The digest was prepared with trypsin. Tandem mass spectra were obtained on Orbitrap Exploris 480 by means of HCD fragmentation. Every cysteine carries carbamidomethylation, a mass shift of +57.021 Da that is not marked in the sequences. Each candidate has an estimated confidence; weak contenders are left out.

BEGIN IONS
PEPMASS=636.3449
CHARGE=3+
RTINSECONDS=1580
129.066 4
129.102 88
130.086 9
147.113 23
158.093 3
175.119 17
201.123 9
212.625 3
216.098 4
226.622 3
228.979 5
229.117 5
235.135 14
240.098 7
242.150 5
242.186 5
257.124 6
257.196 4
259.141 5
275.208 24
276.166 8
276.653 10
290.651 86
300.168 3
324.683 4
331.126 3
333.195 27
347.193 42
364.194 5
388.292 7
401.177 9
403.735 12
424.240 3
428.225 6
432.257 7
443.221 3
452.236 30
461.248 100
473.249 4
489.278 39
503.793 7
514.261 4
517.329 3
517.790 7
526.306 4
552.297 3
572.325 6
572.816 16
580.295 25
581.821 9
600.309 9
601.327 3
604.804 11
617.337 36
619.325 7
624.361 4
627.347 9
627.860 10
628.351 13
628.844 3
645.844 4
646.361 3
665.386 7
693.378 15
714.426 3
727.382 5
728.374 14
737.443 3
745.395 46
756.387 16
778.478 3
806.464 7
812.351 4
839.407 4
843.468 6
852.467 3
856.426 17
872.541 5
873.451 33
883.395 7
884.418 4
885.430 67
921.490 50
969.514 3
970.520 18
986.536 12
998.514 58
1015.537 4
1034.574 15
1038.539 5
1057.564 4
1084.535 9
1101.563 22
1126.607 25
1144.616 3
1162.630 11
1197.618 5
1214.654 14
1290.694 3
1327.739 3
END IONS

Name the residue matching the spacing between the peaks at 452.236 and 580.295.
For a gap of 128.059, the match is glutamine (Q), with residue mass 128.059.

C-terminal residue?
R (arginine).

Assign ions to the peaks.
175.119 y1; 276.166 y2; 432.257 y4; 489.278 y5; 617.337 y6; 745.395 y7; 873.451 y8; 986.536 y9; 1101.563 y10; 1214.654 y11; 1327.739 y12; 158.093 b3++; 452.236 b4; 226.622 b4++; 580.295 b5; 290.651 b5++; 693.378 b6; 347.193 b6++; 806.464 b7; 403.735 b7++; 921.490 b8; 461.248 b8++; 1034.574 b9; 517.790 b9++; 1162.630 b10; 581.821 b10++; 1290.694 b11; 645.844 b11++; 259.141 y2-NH3; 600.309 y6-NH3; 300.168 y6-H2O++; 727.382 y7-H2O; 728.374 y7-NH3; 364.194 y7-H2O++; 856.426 y8-NH3; 428.225 y8-H2O++; 969.514 y9-NH3; 1084.535 y10-NH3; 1197.618 y11-NH3; 1144.616 b10-H2O; 572.816 b10-H2O++; 424.240 a4; 552.297 a5; 665.386 a6; 201.123 int(VT); 229.117 int(LD); 242.150 int(QI); 257.124 int(QQ)

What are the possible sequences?
* RTGHQILDIQQQGGVTR: 0.99

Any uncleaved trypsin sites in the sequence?
1, located after R1.

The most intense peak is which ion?
m/z 461.248 is identified as b8++, representing the first 8 residues (RTGHQILD), charge 2+.